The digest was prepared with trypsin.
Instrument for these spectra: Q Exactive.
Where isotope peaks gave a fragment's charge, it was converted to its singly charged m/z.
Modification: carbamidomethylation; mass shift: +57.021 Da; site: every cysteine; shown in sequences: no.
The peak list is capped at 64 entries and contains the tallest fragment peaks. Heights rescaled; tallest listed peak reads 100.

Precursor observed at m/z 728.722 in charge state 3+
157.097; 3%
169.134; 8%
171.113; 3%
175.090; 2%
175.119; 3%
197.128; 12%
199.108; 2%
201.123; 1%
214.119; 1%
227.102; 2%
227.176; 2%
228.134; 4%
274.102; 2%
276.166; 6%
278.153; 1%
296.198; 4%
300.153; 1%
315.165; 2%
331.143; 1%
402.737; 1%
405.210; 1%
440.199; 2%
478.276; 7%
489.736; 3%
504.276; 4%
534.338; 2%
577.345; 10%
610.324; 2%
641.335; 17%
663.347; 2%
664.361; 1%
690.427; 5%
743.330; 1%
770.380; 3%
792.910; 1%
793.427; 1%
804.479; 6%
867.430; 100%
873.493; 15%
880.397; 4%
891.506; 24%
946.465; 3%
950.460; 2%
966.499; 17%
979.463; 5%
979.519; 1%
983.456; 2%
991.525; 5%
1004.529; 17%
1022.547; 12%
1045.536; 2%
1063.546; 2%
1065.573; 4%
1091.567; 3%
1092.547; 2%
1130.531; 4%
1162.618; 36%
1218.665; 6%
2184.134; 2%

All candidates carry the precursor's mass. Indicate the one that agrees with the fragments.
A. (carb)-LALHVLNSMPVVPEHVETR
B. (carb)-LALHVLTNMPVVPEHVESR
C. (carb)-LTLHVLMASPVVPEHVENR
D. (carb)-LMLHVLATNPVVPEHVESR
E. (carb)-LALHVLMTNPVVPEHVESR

Final answer: A, (carb)-LALHVLNSMPVVPEHVETR. Matched ions (b and y): 20 for A, 6 for B, 2 for C, 2 for D and 6 for E.

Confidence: 90%
Explained peaks:
- y_7, 867.430
- y_10, 1162.618
- b_8, 891.506
- b_9-H2O, 1004.529
- y_5, 641.335
- y_8, 966.499
- b_8-H2O, 873.493
- internal PV, 197.128
- b_9, 1022.547
- b_5, 577.345
- internal PV-CO, 169.134
- b_4, 478.276
- b_7, 804.479
- y_2, 276.166
- b_11, 1218.665
- b_6, 690.427
- internal PVV, 296.198
- b_2, 228.134
- y_9, 1065.573
- y_4, 504.276
- b_1, 157.097
- y_1, 175.119
- y_6, 770.380
- internal PE-CO, 199.108
- internal PE, 227.102
- internal LNS, 315.165
- y_3, 405.210
- b_7^2, 402.737